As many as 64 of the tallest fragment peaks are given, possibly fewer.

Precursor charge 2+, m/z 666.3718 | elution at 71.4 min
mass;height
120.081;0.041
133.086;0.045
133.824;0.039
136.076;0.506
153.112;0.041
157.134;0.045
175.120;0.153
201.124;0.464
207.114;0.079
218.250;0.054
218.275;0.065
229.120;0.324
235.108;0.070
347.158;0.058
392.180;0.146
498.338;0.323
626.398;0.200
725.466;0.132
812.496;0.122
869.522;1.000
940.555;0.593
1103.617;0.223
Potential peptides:
1. DIYAGSVQPILR (99%)
Theoretical neutral mass: 1330.7245 Da
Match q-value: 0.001
Order not shown by the fragments: D1-I2, P9-L11
Ion assignments: y1 at 175.120 | y4 at 498.338 | y5 at 626.398 | y6 at 725.466 | y7 at 812.496 | y8 at 869.522 | y9 at 940.555 | y10 at 1103.617 | b2 at 229.120 | b3 at 392.180 | a2 at 201.124 | internal YA-CO at 207.114 | internal YA at 235.108 | Imm-Y at 136.076

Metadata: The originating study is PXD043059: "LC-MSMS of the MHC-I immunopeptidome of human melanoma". Species sampled: Homo sapiens. Enzyme: none (no digestion step). The mass spectrometer used for acquisition was orbitrap.